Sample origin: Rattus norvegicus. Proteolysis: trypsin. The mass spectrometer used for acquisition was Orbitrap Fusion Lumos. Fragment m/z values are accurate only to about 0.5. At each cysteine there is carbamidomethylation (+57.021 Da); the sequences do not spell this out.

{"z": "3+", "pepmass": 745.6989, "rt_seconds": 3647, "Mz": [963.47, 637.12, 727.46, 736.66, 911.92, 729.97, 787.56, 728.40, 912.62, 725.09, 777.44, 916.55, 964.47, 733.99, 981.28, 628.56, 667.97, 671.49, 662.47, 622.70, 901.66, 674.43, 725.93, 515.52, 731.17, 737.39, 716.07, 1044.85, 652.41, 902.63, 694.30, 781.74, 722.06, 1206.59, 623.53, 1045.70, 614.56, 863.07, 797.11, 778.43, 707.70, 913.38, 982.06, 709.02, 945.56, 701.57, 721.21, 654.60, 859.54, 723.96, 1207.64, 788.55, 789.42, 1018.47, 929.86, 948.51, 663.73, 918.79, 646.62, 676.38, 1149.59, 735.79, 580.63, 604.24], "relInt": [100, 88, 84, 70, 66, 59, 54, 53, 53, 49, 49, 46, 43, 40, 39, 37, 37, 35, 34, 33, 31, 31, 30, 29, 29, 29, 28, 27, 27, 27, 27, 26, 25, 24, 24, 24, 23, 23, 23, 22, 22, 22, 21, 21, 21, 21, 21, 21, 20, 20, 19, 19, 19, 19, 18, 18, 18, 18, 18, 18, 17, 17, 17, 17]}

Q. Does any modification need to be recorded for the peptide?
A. No modifications to list.

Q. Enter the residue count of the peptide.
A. Residues: 17.

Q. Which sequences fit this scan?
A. LRQYLLNQGWWDEEQEK, 0.99

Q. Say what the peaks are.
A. y7 (963.47); b10 2+ (637.12); b11 2+ (729.97); b6 or b12 2+ (787.56); y11 2+ (725.09); y6 (777.44); b14 2+ (916.55); y7 13C (964.47); y10 2+ (667.97); y5 (662.47); b7 (901.66); b5 (674.43); b8 2+ (515.52); y12 2+ (781.74); y9 (1206.59); y6 13C (778.43); y9 13C (1207.64); y8 (1149.59)

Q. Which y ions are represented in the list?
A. y5, y6, y7, y8, y9, y10, y11 and y12.

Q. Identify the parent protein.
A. 2-oxoisovalerate dehydrogenase subunit alpha, mitochondrial (Bckdha, P11960), residues 360 to 376.